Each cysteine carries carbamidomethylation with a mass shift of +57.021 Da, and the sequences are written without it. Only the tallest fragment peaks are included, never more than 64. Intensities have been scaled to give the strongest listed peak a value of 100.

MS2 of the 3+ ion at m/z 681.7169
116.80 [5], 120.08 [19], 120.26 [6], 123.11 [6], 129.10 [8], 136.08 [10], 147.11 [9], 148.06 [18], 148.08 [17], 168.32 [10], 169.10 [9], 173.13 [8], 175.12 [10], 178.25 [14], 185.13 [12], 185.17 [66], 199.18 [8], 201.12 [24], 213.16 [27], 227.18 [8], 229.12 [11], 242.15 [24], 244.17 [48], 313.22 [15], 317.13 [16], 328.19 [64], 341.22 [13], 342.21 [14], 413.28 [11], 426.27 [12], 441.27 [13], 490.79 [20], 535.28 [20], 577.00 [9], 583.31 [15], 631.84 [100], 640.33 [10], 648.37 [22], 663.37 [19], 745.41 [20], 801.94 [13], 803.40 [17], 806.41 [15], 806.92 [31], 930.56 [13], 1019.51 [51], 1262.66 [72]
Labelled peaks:
147.11: y1
244.17: y2
583.31: y10^2
1262.66: y11
631.84: y11^2
745.41: y14^2
801.94: y15^2
213.16: b2
328.19: b3
441.27: b4
129.10: y1-H2O
185.17: a2
413.28: a4
173.13: internal-SL-CO
185.13: internal-IA
199.18: internal-II-CO
201.12: internal-SL
227.18: internal-II
229.12: internal-DI
242.15: internal-IAG
341.22: internal-IAGV
136.08: immonium Y
Match: LVDIIAGVPSDYKDSLLPK (90%)
Modified residues: none; Elemental formula: C94H155N21O29; Theoretical neutral mass: 2042.1300 Da; Precursor error: -0.5 ppm; Backbone bonds with an ion: 8 of 18; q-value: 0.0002; From protein: Elongator complex protein 3 (elpc-3, Q23651); Location: 53-71; Precursor neutral mass: 2042.129 Da

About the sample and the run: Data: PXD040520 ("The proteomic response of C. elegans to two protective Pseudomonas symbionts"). The sample is from Caenorhabditis elegans. Sample details: material: whole body; genotype: wild type; treatment: Pseudomonas lurida MYb11; time: 12 h post L4 (young adult); medium: peptone-free medium plates. Enzyme used for proteolysis: trypsin. Measured on Orbitrap Fusion Lumos (HCD).